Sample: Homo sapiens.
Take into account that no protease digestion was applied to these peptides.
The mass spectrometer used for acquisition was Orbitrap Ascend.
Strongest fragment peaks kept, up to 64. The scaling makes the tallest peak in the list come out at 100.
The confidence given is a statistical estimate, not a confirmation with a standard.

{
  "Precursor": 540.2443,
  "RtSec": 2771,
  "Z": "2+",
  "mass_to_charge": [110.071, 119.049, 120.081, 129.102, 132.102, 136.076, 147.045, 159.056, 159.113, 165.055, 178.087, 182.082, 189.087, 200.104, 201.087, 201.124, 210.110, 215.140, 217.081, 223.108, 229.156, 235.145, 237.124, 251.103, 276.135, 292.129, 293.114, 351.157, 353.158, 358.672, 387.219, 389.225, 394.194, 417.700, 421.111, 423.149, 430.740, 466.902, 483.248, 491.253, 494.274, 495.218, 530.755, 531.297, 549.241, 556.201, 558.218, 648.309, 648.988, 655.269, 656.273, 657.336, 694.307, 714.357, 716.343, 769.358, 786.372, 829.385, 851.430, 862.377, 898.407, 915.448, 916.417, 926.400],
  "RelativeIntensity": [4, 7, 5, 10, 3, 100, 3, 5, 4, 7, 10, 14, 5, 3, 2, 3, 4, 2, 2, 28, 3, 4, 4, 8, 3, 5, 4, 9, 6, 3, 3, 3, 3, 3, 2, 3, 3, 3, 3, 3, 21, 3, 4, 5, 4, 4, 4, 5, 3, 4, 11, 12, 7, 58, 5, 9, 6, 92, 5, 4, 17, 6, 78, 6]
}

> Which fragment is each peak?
{"y1 +Y": 182.082, "y4 +GRV": 494.274, "y5 +Y": 657.336, "y6 +G": 714.357, "y7 +D": 829.385, "y8 +S": 916.417, "b2 +YS": 251.103, "b4 +DG": 423.149, "b8": 898.407, "a2": 223.108, "imm. Y": 136.076}

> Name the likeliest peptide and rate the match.
YSDGYGRVY
Confidence in the match: firm, 99%

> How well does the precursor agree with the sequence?
m/z (calc) = 540.2433; error = +1.9 ppm.

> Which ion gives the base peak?
m/z 136.076 is labelled imm. Y, which refers to the immonium ion of tyrosine.

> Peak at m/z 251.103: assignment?
m/z 251.103 represents b2, namely the first 2 residues (YS), charge 1+.

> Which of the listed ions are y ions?
y1, y4, y5, y6, y7 and y8.